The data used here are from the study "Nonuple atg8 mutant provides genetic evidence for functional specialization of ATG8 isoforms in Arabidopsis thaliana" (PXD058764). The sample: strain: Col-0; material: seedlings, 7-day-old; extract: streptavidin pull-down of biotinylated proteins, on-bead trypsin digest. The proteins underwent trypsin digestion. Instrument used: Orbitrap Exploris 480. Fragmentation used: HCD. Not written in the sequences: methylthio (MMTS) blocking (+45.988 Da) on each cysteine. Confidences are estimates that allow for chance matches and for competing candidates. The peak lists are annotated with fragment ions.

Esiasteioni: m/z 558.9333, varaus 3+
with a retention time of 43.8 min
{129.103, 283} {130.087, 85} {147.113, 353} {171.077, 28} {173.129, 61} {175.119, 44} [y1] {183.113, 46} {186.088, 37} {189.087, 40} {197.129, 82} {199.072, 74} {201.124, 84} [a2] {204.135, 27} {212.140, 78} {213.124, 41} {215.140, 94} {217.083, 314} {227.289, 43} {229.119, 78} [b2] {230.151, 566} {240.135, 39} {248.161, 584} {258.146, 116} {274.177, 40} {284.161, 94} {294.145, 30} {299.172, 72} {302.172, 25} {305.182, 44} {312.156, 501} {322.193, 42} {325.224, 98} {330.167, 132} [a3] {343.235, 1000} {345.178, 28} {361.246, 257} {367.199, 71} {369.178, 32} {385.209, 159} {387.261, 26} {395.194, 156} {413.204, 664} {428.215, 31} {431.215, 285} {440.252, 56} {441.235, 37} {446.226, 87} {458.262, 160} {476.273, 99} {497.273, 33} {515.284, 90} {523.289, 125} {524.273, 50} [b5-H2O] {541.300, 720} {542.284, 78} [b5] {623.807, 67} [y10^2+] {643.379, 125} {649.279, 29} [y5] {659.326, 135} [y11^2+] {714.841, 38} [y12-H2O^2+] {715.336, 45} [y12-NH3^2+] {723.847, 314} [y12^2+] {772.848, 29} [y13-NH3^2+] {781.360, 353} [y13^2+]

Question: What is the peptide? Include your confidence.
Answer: LDEALRAEQEESER - 99%